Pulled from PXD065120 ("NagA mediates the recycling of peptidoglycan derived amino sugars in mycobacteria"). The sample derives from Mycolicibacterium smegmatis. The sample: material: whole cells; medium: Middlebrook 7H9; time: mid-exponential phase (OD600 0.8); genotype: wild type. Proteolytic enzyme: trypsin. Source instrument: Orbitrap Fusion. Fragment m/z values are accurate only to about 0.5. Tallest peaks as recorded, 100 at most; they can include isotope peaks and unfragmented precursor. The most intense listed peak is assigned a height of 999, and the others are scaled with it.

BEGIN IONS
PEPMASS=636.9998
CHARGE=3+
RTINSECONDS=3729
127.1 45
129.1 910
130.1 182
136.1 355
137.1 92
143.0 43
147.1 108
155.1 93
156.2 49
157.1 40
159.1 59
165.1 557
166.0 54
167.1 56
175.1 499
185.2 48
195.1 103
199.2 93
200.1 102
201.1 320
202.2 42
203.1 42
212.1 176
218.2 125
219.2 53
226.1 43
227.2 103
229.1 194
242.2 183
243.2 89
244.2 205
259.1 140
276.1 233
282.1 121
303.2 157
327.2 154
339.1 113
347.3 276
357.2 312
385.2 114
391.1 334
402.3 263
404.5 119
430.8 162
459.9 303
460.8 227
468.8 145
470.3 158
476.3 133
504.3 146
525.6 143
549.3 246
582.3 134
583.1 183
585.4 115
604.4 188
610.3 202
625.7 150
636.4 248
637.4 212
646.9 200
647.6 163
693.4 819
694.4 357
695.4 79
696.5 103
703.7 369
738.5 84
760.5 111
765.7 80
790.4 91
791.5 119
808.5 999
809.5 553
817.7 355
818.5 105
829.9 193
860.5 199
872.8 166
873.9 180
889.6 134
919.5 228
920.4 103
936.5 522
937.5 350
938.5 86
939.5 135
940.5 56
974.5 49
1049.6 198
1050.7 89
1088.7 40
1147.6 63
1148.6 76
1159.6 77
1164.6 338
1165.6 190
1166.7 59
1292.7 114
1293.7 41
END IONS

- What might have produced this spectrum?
  1) M[+15.9949]QDILKDIQDGSFVKR, probability 0.99

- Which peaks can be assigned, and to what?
  175.1,y1
259.1,b2-NH3
276.1,b2
303.2,y2
347.3,y6 2+
385.2,y3-NH3
391.1,b3
402.3,y3
430.8,b7 2+
459.9,y8-H2O 2+
468.8,y8 2+
476.3,a4
504.3,b4
525.6,y9 2+
549.3,y4
583.1,y10 2+
646.9,y11 2+
693.4,y6
694.4,y6 isotope
703.7,y12 2+
790.4,y7-H2O
808.5,y7
809.5,y7 isotope
817.7,y14 2+
860.5,b7
919.5,y8-NH3
920.4,y8-NH3 isotope
936.5,y8
937.5,y8 isotope
1049.6,y9
1050.7,y9 isotope
1147.6,y10-NH3
1164.6,y10
1165.6,y10 isotope
1292.7,y11
1293.7,y11 isotope

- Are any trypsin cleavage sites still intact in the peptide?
  2 skipped, after K6 and K15.